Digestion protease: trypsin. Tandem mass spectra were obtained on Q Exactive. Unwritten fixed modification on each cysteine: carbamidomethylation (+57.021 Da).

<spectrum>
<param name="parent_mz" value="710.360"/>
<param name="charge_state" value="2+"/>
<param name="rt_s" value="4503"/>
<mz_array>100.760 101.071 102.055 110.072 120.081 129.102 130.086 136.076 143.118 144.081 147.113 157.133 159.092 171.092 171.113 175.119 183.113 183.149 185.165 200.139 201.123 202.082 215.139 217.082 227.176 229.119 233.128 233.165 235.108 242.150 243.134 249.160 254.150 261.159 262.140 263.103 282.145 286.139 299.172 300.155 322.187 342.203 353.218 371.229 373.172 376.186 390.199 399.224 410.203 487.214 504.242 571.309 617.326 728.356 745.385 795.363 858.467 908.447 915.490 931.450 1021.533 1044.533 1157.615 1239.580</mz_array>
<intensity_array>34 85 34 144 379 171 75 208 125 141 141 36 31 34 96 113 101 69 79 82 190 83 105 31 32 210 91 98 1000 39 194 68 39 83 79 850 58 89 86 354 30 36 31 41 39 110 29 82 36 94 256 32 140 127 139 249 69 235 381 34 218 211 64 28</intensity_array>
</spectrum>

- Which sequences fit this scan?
  DFLEGIQLNQDK (near certain)

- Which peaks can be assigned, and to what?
  101.071: immonium Q; 102.055: immonium E; 120.081: immonium F; 129.102: y1-H2O; 130.086: y1-NH3; 143.118: int. GI-CO; 147.113: y1; 171.113: int. GI; 215.139: int. LE-CO; 233.165: int. FL-CO; 235.108: a2; 242.150: int. IQ; 243.134: int. LE; 261.159: int. FL; 262.140: y2; 263.103: b2; 282.145: int. LEG-H2O; 299.172: int. GIQ; 300.155: int. LEG; 373.172: y3-NH3; 376.186: b3; 390.199: y3; 487.214: b4-H2O; 504.242: y4; 617.326: y5; 728.356: y6-NH3; 745.385: y6; 858.467: y7; 915.490: y8; 1044.533: y9; 1157.615: y10

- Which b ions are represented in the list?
  b2 and b3.

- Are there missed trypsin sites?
  No.

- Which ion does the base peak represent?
  For m/z 235.108, the assignment is a2: the first 2 residues (DF), charge 1+, minus CO.